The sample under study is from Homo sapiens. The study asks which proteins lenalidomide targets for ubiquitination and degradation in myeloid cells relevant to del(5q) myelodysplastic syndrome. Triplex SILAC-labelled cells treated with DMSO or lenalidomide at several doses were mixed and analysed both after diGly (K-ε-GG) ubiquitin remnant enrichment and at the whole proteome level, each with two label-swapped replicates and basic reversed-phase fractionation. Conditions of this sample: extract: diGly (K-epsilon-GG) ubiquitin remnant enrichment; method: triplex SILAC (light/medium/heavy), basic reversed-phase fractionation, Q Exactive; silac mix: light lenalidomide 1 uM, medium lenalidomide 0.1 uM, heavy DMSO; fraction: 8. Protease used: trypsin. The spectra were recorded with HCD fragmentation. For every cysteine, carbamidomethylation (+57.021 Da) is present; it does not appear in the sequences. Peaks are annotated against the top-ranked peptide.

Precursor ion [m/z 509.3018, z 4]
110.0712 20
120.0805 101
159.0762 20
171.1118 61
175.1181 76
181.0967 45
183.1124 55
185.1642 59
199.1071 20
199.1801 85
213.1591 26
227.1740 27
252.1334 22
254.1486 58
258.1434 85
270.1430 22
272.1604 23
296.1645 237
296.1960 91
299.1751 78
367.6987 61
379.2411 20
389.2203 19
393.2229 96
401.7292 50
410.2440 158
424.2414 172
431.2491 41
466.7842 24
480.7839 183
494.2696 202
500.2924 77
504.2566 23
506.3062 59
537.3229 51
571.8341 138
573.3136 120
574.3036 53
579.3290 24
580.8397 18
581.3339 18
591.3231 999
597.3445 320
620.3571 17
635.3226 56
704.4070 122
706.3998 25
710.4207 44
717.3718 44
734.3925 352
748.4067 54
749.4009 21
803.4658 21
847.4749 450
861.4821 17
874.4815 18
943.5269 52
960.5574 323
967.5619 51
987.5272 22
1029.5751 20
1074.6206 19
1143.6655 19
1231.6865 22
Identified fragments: y1 175.1181, y3 393.2229, y4 494.2696, y5 591.3231, y5++ 296.1645, y6 704.4070, y7 803.4658, y10 1074.6206, b2 213.1591, b5 506.3062, b7 734.3925, b7++ 367.6987, b8 847.4749, b8++ 424.2414, b9 960.5574, b9++ 480.7839, b10++ 537.3229, b11++ 580.8397, y5-H2O 573.3136, b9-NH3 943.5269, b11-H2O++ 571.8341, a2 185.1642, a7 706.3998, int. SA 159.0762, int. LG 171.1118, int. PT-H2O 181.0967, int. PT 199.1071, int. IL-CO 199.1801, int. IL 227.1740, int. PTA-H2O 252.1334, int. ISA-H2O 254.1486, int. SAV 258.1434, int. PTA 270.1430, int. ISA 272.1604, H immonium 110.0712, F immonium 120.0805
Putative peptide: VLGHVNNILISAVLPTAFR
Posterior probability: 99%
Chemical formula: C94H156N26O24 | Theoretical neutral mass: 2033.1786 Da | Error: -0.2 ppm | Share of listed intensity explained: 75% | Bond coverage: 13 of 18 | Source protein: Ganglioside-induced differentiation-associated protein 1 (GDAP1, Q8TB36) | Residues the ladder does not order: V1-L2, G3-V5, A17-F18